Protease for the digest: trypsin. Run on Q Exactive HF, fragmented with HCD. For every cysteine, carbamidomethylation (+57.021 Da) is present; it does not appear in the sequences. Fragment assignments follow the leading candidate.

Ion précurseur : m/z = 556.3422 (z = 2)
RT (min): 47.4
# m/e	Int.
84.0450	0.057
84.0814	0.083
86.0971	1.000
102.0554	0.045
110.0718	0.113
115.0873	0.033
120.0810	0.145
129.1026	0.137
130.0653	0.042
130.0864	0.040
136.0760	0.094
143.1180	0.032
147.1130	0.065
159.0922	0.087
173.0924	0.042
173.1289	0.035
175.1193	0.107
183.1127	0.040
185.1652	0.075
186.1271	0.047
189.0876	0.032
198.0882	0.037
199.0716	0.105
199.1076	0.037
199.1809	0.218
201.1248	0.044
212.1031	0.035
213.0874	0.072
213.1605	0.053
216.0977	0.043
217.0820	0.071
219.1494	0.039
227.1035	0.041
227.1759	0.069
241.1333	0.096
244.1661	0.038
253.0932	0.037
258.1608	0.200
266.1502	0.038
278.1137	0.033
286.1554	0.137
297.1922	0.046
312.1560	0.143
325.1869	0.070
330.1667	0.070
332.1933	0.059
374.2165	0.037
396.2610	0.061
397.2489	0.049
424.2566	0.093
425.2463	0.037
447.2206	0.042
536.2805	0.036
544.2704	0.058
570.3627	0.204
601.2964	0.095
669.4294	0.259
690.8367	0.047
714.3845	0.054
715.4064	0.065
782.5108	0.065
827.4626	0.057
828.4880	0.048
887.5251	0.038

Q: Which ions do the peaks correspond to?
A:
86.0971	imm. L/I
669.4294	y7
570.3627	y6
312.1560	b3-H2O
129.1026	y1-H2O
199.0716	b2-H2O
84.0814	imm. K-NH3
217.0820	b2
330.1667	b3
325.1869	internal GGPL
782.5108	y8
147.1130	y1
84.0450	imm. E-H2O
102.0554	a1
130.0864	y1-NH3
212.1031	internal GGP
189.0876	a2

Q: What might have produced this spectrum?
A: ESLIVGGPLVK
Chance of being right: 99%
Next best: n/a